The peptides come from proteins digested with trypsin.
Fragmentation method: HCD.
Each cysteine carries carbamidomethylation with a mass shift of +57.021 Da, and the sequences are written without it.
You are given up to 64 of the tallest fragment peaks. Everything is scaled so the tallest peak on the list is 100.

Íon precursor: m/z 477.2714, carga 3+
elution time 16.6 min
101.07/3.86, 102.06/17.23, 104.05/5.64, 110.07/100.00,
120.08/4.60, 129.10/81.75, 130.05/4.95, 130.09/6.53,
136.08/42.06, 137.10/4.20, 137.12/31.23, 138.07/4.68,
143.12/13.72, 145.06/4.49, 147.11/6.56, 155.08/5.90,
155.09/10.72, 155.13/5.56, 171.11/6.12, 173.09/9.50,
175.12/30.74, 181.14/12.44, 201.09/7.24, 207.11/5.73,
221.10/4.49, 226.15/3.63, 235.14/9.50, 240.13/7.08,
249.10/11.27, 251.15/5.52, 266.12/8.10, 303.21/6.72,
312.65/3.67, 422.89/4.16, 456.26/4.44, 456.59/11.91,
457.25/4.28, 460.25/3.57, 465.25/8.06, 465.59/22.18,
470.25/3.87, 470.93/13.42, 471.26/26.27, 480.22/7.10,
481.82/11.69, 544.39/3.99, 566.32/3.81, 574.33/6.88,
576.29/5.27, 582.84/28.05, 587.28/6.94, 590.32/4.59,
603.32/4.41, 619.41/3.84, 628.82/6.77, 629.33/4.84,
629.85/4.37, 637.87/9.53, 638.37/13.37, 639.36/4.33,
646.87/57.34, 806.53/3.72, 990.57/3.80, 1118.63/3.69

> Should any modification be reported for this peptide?
No, none.

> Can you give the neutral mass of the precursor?
1428.792 Da, obtained as 3 × (m/z − 1.00728).

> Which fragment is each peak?
y1 at 175.12 | y2 at 303.21 | y4 at 544.39 | y6 at 806.53 | y7^2 at 481.82 | y9^2 at 582.84 | y10^2 at 646.87 | b2 at 266.12 | b5^2 at 312.65 | y9-NH3^2 at 574.33 | y10-H2O^2 at 637.87 | y10-NH3^2 at 638.37 | b2-NH3 at 249.10 | imm(Q) at 101.07 | imm(H) at 110.07 | imm(Y) at 136.08

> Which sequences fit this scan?
HQSDRYVKIKR
Est. probability: 99%

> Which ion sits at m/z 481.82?
m/z: 481.82 | Ion: y7^2 | Description: the last 7 residues (RYVKIKR), charge 2+

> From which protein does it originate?
Large ribosomal subunit protein eL32 (RPL32, P62910), residues 23 to 33.

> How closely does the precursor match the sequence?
-1.8 ppm, based on a calculated m/z of 477.2723.

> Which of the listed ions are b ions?
b2 and b5.